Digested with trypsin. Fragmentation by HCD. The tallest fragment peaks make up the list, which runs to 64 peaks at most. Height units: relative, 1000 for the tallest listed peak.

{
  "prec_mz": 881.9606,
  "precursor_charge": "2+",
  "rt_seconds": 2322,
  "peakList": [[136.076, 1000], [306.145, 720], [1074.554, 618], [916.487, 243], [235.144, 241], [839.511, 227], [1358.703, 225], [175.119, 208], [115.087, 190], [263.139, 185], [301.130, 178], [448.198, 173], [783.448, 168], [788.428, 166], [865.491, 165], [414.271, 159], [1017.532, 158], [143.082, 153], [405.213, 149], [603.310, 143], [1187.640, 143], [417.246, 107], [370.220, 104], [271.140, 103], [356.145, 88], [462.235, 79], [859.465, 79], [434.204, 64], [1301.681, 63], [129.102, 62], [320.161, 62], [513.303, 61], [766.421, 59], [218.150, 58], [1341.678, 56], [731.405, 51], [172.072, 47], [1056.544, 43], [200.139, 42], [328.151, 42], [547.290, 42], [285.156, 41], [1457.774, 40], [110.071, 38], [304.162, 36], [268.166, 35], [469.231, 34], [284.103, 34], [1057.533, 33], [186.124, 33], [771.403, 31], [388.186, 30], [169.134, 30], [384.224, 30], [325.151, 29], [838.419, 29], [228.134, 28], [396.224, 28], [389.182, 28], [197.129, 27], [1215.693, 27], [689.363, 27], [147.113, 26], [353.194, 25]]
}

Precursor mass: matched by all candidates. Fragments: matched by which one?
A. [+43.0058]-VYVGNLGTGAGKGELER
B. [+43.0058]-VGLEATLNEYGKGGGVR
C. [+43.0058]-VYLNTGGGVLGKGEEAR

A fits best. Per candidate, the matched b and y ions number 19 for A, 2 for B and 8 for C.

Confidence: firm, 99%
Peak annotations: 115.09 is a1, 136.08 is imm Y, 143.08 is b1, 172.07 is int GN, 175.12 is y1, 186.12 is int GK, 200.14 is int NL-CO, 228.13 is int NL, 235.14 is int YV-CO, 263.14 is int YV, 271.14 is int VGN, 285.16 is int GNL, 304.16 is y2, 306.15 is b2, 320.16 is int YVG, 384.22 is int VGNL, 405.21 is b3, 417.25 is y3, 434.20 is int YVGN, 462.24 is b4, 603.31 is y5, 689.36 is b6, 731.41 is y6, 771.40 is y7-NH3, 788.43 is y7, 859.47 is y8, 916.49 is y9, 1017.53 is y10, 1056.54 is y11-H2O, 1057.53 is y11-NH3, 1074.55 is y11, 1187.64 is y12, 1301.68 is y13, 1341.68 is y14-NH3, 1358.70 is y14, 1457.77 is y15